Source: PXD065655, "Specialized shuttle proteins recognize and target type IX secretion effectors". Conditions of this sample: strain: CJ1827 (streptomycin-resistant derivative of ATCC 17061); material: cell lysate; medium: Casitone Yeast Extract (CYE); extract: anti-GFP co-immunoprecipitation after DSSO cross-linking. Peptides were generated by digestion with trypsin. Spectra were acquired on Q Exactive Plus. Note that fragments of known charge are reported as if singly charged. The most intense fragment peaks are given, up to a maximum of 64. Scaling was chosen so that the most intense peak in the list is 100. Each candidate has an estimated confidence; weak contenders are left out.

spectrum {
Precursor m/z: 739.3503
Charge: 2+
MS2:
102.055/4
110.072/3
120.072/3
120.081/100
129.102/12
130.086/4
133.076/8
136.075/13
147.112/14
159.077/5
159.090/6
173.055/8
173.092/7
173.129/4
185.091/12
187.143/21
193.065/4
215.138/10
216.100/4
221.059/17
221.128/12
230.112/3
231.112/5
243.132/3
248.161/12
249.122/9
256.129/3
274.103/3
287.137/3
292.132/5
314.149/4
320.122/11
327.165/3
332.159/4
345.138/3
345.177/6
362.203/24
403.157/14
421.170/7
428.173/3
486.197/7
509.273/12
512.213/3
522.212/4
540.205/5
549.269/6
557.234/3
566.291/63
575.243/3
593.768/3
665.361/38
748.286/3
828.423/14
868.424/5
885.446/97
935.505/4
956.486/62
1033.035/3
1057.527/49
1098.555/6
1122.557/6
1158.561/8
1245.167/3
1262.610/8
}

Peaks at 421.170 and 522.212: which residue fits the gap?
The residue mass of threonine (T) is 101.048, which matches the gap of 101.042.

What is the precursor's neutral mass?
1476.686 Da, found by subtracting 1.00728 from the m/z and multiplying the difference by 2.

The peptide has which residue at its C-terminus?
Lysine, K.

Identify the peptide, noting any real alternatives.
GDFTTAGYVGFNTK - 99%

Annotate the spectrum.
* 120.08 = F immonium
* 129.10 = y1-H2O
* 130.09 = y1-NH3
* 136.08 = Y immonium
* 147.11 = y1
* 173.06 = b2
* 173.09 = internal-TA
* 221.13 = internal-FT-CO
* 230.11 = internal-TAG
* 231.11 = internal-FT-H2O
* 248.16 = y2
* 249.12 = internal-FT
* 292.13 = a3
* 320.12 = b3
* 345.18 = y3-NH3
* 362.20 = y3
* 403.16 = b4-H2O
* 421.17 = b4
* 509.27 = y4
* 522.21 = b5
* 549.27 = y5-NH3
* 566.29 = y5
* 575.24 = b6-H2O
* 665.36 = y6
* 828.42 = y7
* 868.42 = y8-NH3
* 885.45 = y8
* 956.49 = y9
* 1057.53 = y10
* 1158.56 = y11

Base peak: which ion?
The signal at m/z 120.081 is annotated F immonium: the immonium ion of phenylalanine.